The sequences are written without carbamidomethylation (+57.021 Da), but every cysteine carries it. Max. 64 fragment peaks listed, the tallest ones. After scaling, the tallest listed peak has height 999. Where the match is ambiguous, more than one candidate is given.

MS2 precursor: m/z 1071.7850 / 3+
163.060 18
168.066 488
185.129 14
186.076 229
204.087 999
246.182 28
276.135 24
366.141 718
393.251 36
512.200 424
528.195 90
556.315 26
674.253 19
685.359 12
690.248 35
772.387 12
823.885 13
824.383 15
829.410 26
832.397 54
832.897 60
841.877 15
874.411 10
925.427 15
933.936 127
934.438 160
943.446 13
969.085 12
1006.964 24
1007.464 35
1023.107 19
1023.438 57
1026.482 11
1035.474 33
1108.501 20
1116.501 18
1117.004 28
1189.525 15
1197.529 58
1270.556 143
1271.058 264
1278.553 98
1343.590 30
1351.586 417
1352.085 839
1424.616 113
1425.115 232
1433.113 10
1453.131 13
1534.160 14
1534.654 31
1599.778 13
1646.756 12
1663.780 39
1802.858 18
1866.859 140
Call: LAFQNM(ox)NGSEYFVK carrying about 1550 Da of N-glycan of unsettled composition
Certainty: high
Other possibilities: none
Peak labels: 246.18 y2 | 393.25 y3 | 556.32 y4 | 685.36 y5 | 772.39 y6 | 829.41 y7 | 943.45 y8 | 185.13 b2 | 168.07 oxonium HexNAc-2H2O | 186.08 oxonium HexNAc-H2O | 204.09 oxonium HexNAc | 366.14 oxonium HexHexNAc | 512.20 oxonium HexHexNAcFuc | 528.20 oxonium Hex2HexNAc | 832.40 Y0²⁺ | 933.94 Y1²⁺ | 1006.96 Y1+Fuc²⁺ | 1035.47 Y2²⁺ | 1108.50 Y2+Fuc²⁺ | 1116.50 Y3²⁺ | 1197.53 Y4²⁺ | 1278.55 Y5²⁺ | 1663.78 Y0 | 1866.86 Y1 | 276.14 int. FQ | 832.90 Y0²⁺ iso1 | 934.44 Y1²⁺ iso1 | 1007.46 Y1+Fuc²⁺ iso1 | 1117.00 Y3²⁺ iso1

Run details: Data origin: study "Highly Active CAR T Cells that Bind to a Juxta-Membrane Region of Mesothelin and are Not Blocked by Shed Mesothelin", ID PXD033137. Taxon: Homo sapiens. Sample conditions: extract: anti-MSLN affinity-purified shed MSLN, trypsin digest; fraction: fraction 5. Digestion protease: trypsin. Mass spectrometer: Orbitrap Fusion.